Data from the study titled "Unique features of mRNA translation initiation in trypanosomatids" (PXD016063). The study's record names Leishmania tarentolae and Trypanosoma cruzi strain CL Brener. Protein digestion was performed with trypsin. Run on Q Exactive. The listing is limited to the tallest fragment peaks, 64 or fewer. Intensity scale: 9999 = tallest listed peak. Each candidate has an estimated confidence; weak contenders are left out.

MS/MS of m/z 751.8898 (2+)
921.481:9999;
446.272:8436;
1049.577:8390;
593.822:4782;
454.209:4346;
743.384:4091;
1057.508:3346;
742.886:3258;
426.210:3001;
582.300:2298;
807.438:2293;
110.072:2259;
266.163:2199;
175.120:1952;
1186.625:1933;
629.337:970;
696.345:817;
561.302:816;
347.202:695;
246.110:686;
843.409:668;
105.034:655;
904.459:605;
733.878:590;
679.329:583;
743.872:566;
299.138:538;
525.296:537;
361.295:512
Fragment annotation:
921.481 y8
446.272 y4
1049.577 y9
593.822 y10^2+
454.209 b5
743.384 precursor-17^2+
1057.508 b10
742.886 precursor-18^2+
426.210 a5
582.300 b6
807.438 y7
110.072 H immonium
266.163 int. HK
175.120 y1
1186.625 y10
629.337 y11^2+
696.345 b7
561.302 y5
347.202 y3
246.110 b3
843.409 b8
904.459 y8-17
299.138 b4-18
525.296 y9^2+
Proposed peptides:
  SGTAHKNFVDVATR [very high]
Modifications: none | Chemical formula: C64H103N21O21 | Theoretical neutral mass: 1501.7637 Da | Error: +0.9 ppm | Bonds covered: 10 of 13 | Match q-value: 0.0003 | Residues whose order the peaks leave open: S1-T3, A12-T13